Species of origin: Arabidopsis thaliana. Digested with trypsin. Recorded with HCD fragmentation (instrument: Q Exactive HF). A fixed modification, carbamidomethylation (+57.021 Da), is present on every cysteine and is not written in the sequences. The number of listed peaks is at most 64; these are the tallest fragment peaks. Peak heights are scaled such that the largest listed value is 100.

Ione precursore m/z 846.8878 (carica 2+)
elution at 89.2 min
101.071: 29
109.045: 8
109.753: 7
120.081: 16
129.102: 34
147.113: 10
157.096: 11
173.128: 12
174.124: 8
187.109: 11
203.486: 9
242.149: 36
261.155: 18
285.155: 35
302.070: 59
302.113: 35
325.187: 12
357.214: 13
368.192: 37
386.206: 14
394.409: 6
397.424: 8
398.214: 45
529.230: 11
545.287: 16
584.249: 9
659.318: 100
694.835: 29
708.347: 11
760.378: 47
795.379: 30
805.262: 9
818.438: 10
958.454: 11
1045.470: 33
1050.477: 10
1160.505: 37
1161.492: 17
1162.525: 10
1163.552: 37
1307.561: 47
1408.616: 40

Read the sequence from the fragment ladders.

The neutral mass of the precursor (m/z 846.8878, 2+) is 1691.761 Da.

y ions, from the C-terminus, starting at water plus a proton (19.018):
y1 147.113: +128.095 = K
y2 261.155: +114.042 = N
y3 398.214: +137.059 = H
y4 545.287: +147.073 = F
y5 708.347: +163.060 = Y
y6 795.379: +87.032 = S
y7 958.454: +163.075 = Y
y8 1045.470: +87.016 = S
y9 1160.505: +115.035 = D
y10 1307.561: +147.056 = F
y11 1408.616: +101.055 = T
Between the last y ion and the whole peptide (MH+): 284.15 = possibly Q + R

b series, read from the N-terminus, starting from a proton (1.007):
b ion 157.096: +156.089 = possibly R, or G + V
b ion 285.155: +128.059 = Q
b ion 386.206: +101.051 = T

Reading, N- to C-terminus: [156.089 Da]QTFDSYSYFHNK (unresolved stretches are given as masses).

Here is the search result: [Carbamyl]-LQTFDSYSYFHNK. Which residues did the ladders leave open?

Gap 156.089 -> [Carbamyl]-L (156.090)
Whole peptide: calculated 1691.758 Da, measured 1691.761.

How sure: probable
Fragment annotation:
ion	m/z
y1	147.113
y2	261.155
y3	398.214
y4	545.287
y5	708.347
y6	795.379
y7	958.454
y8	1045.470
y9	1160.505
y10	1307.561
y11	1408.616
b1	157.096
b2	285.155
b3	386.206
b3-18	368.192
a1	129.102
imm. Q	101.071
imm. F	120.081